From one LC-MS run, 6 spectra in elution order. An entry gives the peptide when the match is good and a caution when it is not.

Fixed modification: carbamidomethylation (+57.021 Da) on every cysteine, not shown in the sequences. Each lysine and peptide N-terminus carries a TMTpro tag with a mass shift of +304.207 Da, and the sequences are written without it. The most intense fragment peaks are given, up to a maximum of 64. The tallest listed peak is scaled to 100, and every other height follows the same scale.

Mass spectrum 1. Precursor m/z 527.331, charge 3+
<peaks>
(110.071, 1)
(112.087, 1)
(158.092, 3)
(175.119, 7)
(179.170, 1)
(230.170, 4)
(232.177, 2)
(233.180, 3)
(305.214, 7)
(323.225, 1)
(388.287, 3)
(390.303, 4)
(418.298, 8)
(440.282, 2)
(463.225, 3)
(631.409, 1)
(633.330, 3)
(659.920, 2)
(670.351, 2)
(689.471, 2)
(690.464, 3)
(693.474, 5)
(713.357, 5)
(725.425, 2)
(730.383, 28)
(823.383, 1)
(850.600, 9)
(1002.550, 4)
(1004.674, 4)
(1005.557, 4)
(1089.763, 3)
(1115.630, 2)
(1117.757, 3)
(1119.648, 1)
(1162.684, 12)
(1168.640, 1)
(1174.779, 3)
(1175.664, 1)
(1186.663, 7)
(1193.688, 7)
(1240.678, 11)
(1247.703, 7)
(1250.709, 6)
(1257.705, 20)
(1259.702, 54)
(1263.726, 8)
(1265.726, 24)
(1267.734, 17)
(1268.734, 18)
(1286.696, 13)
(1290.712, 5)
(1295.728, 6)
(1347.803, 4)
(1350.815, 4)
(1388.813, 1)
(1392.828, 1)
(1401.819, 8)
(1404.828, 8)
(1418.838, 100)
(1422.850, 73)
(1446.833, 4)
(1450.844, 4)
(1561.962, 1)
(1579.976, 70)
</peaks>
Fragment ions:
- 175.119: y1
- 463.225: y5
- 633.330: y7
- 730.383: y8
- 1162.684: y9
- 418.298: b1
- 850.600: b2
- 1004.674: b4
- 1117.757: b5
- 1174.779: b6
- 631.409: b7++
- 659.920: b8++
- 158.092: y1-NH3
- 713.357: y8-NH3
- 390.303: a1
- 1089.763: a5
- 1579.976: parent
- 112.087: imm. R-NH3
- 305.214: cleaved tag
Proposed sequence: IKPGLGSGSR
Confidence: 99%
Elemental formula: C57[13C]14H124N16[15N]4O19
Order not shown by the fragments: none

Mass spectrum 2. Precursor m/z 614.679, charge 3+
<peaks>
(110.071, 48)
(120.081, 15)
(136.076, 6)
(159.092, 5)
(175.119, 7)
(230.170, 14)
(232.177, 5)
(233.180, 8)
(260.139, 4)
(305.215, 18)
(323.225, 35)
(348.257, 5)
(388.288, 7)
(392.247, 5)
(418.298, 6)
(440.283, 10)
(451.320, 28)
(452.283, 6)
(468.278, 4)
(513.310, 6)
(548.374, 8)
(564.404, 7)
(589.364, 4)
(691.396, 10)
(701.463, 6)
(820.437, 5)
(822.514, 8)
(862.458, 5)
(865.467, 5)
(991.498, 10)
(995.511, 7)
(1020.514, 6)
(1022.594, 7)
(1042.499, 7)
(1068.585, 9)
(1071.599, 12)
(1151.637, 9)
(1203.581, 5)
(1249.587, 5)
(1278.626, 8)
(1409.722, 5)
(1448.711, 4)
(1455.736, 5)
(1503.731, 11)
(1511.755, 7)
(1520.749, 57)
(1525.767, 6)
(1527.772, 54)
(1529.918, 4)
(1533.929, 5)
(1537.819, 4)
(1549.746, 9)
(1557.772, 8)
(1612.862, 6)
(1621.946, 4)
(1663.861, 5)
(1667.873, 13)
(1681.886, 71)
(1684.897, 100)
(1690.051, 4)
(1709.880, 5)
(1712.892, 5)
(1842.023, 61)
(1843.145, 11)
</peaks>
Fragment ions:
- 451.320: y1
- 564.404: y2
- 701.463: y3
- 1022.594: y6
- 1151.637: y7
- 392.247: b1
- 691.396: b4
- 820.437: b5
- 1042.499: b7
- 1278.626: b9
- 548.374: a3
- 1842.023: parent
- 110.071: imm. H
- 305.215: cleaved tag
Proposed sequence: SLADEAEVHLK with a sodium ion in place of a proton (+21.982 Da) (unlocalised)
Confidence: 75%
Close rivals: another sequence or form (25%)

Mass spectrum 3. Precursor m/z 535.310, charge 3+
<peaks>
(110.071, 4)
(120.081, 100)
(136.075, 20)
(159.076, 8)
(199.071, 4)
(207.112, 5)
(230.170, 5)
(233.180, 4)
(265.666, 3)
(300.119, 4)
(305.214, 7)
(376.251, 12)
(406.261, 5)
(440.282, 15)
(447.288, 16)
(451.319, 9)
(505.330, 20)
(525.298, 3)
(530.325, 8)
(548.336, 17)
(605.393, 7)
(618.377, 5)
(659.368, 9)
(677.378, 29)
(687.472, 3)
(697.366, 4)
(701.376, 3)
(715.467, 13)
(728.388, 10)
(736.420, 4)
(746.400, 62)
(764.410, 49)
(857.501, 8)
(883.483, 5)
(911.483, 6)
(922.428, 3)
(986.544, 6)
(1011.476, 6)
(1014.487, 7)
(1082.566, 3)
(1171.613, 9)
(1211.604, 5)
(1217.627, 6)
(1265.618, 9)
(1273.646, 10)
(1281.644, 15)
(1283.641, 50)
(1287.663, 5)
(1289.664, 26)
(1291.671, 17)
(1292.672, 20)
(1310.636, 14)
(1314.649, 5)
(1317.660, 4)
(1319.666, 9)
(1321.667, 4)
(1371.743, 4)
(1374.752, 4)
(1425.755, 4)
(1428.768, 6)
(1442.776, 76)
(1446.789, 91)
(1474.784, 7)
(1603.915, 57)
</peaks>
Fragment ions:
- 451.319: y1
- 857.501: y5
- 986.544: y6
- 376.251: b1
- 618.377: b3
- 1082.566: b7
- 505.330: y2-NH3
- 1603.915: parent
- 305.214: cleaved tag
Proposed sequence: ALEEALEAK with a sodium ion in place of a proton (+21.982 Da) (unlocalised)
Confidence: 40%
Close rivals: another sequence or form (60%)

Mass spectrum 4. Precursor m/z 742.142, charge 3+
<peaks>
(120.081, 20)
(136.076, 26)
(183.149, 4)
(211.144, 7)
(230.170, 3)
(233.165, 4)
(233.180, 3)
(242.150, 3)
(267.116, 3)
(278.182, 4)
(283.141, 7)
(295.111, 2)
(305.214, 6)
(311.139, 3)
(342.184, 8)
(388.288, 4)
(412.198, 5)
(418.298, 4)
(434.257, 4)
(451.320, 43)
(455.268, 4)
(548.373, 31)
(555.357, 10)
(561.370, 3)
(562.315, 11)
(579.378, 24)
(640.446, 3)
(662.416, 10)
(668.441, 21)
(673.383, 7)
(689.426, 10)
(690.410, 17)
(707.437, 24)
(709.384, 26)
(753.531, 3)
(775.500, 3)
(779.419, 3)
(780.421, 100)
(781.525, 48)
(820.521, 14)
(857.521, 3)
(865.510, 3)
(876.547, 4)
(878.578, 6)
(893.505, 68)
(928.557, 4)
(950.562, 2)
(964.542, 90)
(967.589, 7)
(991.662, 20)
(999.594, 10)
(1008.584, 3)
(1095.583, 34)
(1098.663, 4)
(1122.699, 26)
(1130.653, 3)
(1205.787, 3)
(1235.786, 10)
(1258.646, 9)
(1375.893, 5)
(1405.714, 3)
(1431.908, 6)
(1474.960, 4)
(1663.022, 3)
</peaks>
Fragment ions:
- 451.320: y1
- 548.373: y2
- 662.416: y3
- 775.500: y4
- 876.547: y5
- 418.298: b1
- 555.357: b2
- 278.182: b2++
- 668.441: b3
- 781.525: b4
- 878.578: b5
- 991.662: b6
- 1122.699: b7
- 1235.786: b8
- 1431.908: b10-H2O
- 640.446: a3
- 753.531: a4
- 342.184: int. PLM
- 455.268: int. IPLM
- 305.214: cleaved tag
Proposed sequence: LHIIPLMLLTINPK
Confidence: 99%
Elemental formula: C93[13C]14H184N20[15N]4O23S
Order not shown by the fragments: none

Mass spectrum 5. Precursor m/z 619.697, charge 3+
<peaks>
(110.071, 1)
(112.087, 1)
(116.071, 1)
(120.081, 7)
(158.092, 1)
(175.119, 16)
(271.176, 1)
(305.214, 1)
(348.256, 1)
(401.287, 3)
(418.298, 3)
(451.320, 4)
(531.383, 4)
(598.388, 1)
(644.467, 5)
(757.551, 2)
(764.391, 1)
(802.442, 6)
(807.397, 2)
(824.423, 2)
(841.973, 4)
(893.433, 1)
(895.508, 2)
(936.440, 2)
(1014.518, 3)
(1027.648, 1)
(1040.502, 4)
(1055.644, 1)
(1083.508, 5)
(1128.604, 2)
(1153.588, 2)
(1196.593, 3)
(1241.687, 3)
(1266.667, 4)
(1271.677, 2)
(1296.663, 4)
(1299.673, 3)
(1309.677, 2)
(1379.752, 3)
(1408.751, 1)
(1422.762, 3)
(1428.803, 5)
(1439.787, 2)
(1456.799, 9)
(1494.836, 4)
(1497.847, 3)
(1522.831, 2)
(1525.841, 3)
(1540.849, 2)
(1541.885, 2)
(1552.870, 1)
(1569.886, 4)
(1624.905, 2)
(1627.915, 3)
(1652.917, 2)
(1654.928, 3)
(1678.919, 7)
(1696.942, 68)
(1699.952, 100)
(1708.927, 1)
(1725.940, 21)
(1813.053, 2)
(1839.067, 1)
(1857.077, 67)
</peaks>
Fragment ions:
- 175.119: y1
- 401.287: y3
- 802.442: y7
- 1439.787: y12
- 418.298: b1
- 531.383: b2
- 644.467: b3
- 757.551: b4
- 1055.644: b6
- 1456.799: b10
- 1569.886: b11
- 158.092: y1-NH3
- 271.176: y2-NH3
- 936.440: y8-NH3
- 1083.508: y9-NH3
- 1196.593: y10-NH3
- 1309.677: y11-NH3
- 1422.762: y12-NH3
- 1027.648: a6
- 1428.803: a10
- 1541.885: a11
- 1857.077: parent
- 112.087: imm. R-NH3
- 120.081: imm. F
- 305.214: cleaved tag
Proposed sequence: ILLIFEGTNEILR with a sodium ion in place of a proton (+21.982 Da) (unlocalised)
Confidence: 90%

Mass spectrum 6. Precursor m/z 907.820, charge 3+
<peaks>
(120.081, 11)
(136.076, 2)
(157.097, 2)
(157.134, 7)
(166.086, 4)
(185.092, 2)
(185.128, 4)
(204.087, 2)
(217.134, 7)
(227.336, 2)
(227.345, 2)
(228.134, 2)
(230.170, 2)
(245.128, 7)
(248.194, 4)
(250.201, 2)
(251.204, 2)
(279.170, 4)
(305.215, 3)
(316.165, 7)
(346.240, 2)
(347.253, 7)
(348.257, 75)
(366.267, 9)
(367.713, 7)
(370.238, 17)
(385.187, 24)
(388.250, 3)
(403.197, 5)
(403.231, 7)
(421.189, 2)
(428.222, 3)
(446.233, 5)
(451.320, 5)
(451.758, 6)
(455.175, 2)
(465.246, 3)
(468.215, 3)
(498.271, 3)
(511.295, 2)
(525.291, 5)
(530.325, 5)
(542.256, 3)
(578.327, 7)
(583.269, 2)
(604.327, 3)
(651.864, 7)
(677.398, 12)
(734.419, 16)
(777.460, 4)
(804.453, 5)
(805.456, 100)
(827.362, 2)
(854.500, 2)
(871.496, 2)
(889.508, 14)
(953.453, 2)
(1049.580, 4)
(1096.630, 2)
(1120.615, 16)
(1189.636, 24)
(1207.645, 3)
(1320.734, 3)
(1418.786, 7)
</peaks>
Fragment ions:
- 166.086: y1
- 279.170: y2
- 465.246: b1
- 578.327: b2
- 677.398: b3
- 734.419: b4
- 805.456: b5
- 1049.580: b7
- 1120.615: b8
- 1207.645: b9
- 1320.734: b10
- 1189.636: b9-H2O
- 777.460: a5
- 157.097: int. VG
- 157.134: int. AL-CO
- 185.128: int. AL
- 217.134: int. PF-CO
- 228.134: int. VGA
- 245.128: int. PF
- 316.165: int. APF
- 403.197: int. PFAS
- 421.189: int. LCF
- 455.175: int. CFF
- 120.081: imm. F
- 305.215: cleaved tag
Proposed sequence: CLVGAPFASLVATGLCFFGVALF
Confidence: 99%
Elemental formula: C123[13C]7H198N26[15N]2O31S2
Order not shown by the fragments: P6-F7, V11-A21

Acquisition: The sample was sourced from Rattus norvegicus. The protease here was trypsin. Mass spectrometer used: Q Exactive HF.